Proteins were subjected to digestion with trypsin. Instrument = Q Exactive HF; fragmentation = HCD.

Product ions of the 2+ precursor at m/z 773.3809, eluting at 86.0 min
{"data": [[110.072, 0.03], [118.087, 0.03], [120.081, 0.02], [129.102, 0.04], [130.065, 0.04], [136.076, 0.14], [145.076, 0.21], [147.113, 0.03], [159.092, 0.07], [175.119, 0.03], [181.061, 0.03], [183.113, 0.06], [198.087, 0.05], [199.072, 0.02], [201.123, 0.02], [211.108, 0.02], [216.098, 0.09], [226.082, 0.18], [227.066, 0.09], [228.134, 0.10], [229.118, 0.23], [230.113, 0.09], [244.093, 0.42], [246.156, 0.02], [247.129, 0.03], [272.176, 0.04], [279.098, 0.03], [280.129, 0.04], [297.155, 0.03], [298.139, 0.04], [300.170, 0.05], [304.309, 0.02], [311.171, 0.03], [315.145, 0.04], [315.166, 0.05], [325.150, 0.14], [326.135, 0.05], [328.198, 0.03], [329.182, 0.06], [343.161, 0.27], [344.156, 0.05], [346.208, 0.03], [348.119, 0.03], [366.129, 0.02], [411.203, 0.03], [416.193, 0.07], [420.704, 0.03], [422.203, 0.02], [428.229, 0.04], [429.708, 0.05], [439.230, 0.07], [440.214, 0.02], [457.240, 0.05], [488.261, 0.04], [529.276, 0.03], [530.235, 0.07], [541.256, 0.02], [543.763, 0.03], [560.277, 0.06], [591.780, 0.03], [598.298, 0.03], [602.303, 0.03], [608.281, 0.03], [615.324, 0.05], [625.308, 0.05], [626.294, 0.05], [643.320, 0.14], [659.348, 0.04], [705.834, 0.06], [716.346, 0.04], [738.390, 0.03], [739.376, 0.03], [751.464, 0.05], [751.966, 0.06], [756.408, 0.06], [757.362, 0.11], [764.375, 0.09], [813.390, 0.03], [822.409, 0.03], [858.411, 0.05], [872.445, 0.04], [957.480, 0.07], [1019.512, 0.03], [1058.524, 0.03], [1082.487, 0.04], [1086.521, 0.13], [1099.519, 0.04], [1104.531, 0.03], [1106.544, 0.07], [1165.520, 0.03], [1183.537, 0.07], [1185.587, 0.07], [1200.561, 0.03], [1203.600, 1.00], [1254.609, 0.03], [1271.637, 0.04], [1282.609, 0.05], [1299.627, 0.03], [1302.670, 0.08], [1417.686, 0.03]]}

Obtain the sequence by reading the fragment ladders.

Charge 2+ and m/z 773.3809 put the neutral mass of the precursor at 1544.747 Da.

y series, read from the C-terminus, beginning at water plus a proton (19.018):
y1 118.087: +99.069 = V
y2 247.129: +129.042 = E
y 716.346: +469.217 = a gap, not read here
y 872.445: +156.099 = R
y 1019.512: +147.067 = F
y 1106.544: +87.032 = S
y 1203.600: +97.056 = P
y 1302.670: +99.070 = V
y 1417.686: +115.016 = D
Beyond the last y ion, up to the whole peptide (MH+): 128.07 = Q

b series, read from the N-terminus, starting from a proton (1.007):
b2 244.093: +243.086 = a gap that may be D + Q, or E + N, or G + W (this step gives no order)
b3 343.161: +99.068 = V
b4 440.214: +97.053 = P
b 1099.519: +659.305 = a gap, not read here
b 1200.561: +101.042 = T
b 1299.627: +99.066 = V
Last b ion to whole peptide (MH+, less water): 228.12 = a gap that may be D + L/I, or E + V (this step gives no order)

b 1099.519 plus y 716.346 differs from the neutral mass plus two protons by 269.10 = a gap, not read here

Partial sequence: QDVPSFR<269.10>TVEV.

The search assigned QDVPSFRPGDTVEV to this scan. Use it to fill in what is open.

269.10 Da is PGD, whose residues add up to 269.101.
Its calculated mass is 1544.747 Da, and the precursor gives 1544.747.

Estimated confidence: secure
Peaks accounted for: y1 118.087; y2 247.129; y7 716.346; y8 872.445; y9 1019.512; y10 1106.544; y11 1203.600; y11 2+ 602.303; y12 1302.670; y13 1417.686; b2 244.093; b3 343.161; b4 440.214; b10 1099.519; b11 1200.561; b12 1299.627; y2-H2O 229.118; y11-H2O 1185.587; y12-NH3 2+ 643.320; b2-H2O 226.082; b2-NH3 227.066; b3-H2O 325.150; b3-NH3 326.135; b4-H2O 422.203; b7-NH3 813.390; b10-NH3 1082.487; b10-H2O 2+ 541.256; b11-NH3 1183.537; b11-H2O 2+ 591.780; b12-NH3 1282.609; b13-H2O 2+ 705.834; a2 216.098; a3 315.166; a12 1271.637; precursor-H2O 2+ 764.375; int(TV-H2O) 183.113; int(TV) 201.123; int(PSFR) 488.261; imm(F) 120.081